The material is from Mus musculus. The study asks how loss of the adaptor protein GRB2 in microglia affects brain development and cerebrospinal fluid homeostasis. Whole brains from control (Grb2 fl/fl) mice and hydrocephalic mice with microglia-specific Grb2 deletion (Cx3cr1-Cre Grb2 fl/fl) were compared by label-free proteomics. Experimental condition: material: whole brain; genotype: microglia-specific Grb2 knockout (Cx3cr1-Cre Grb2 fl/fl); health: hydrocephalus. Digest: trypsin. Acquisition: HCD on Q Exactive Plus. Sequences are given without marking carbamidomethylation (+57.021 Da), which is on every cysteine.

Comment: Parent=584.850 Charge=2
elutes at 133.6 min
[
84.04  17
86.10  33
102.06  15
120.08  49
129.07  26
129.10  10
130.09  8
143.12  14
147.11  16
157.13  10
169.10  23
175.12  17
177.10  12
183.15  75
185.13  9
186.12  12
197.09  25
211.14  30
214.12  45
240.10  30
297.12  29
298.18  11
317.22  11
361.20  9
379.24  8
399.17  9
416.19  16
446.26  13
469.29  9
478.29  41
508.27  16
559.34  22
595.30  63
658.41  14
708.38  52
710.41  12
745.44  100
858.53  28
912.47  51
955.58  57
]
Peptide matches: {"VNPLSVLEAVK": 0.99}
Mods: none
Molecular formula: C53H93N13O16
Monoisotopic mass: 1167.6863 Da
Explained intensity: 56%
Cleavages seen: 8 of 10
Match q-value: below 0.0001
Order not fixed by the main ion series: V1-N2, A9-V10
Peak annotations: 84.04 (Imm-E-H2O) | 86.10 (Imm-L/I) | 102.06 (Imm-E) | 129.10 (y(1)-H2O) | 130.09 (y(1)-NH3) | 147.11 (y(1)) | 183.15 (int(PL-CO)) | 186.12 (a(2)) | 197.09 (b(2)-NH3) | 211.14 (int(PL)) | 214.12 (b(2)) | 298.18 (int(PLS)) | 317.22 (y(3)) | 446.26 (y(4)) | 469.29 (y(9)-H2O^2) | 478.29 (y(9)^2) | 559.34 (y(5)) | 658.41 (y(6)) | 745.44 (y(7)) | 858.53 (y(8)) | 955.58 (y(9))
Probably mixed in: EQGFLSFWR [z=2] - 175.12 (y(1)) | 361.20 (y(2)) | 508.27 (y(3)) | 595.30 (y(4)) | 708.38 (y(5)) | 912.47 (y(7))